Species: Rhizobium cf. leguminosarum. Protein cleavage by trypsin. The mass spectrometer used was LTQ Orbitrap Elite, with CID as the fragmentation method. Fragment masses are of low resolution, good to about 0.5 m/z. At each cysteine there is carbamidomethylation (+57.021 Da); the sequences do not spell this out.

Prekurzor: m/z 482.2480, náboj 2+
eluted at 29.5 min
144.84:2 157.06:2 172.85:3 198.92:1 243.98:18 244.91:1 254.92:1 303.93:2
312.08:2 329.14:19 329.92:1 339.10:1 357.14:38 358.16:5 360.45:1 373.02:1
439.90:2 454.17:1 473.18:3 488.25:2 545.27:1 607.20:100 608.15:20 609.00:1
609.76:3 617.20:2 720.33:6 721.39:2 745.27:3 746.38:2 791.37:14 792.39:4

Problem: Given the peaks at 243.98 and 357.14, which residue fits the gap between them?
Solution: The observed gap, 113.16, agrees with the residue mass of leucine or isoleucine (L/I), 113.08.

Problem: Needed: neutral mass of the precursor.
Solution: The neutral mass is 962.481 Da, from (m/z − 1.00728) × 2.

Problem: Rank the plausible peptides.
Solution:
1. TAAIPGYDR | 99%

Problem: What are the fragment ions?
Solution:
* 607.20 = y5
* 720.33 = y6 +I
* 791.37 = y7 +A
* 243.98 = b3 +TAA
* 357.14 = b4 +I
* 454.17 = b5 +P
* 329.14 = a4
* 473.18 = p-H2O(2+)
* 358.16 = b4 M+1
* 608.15 = y5 M+1
* 721.39 = y6 M+1
* 792.39 = y7 M+1

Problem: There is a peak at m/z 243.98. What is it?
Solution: Assignment for m/z 243.98: b3, i.e. the first 3 residues (TAA), charge 1+.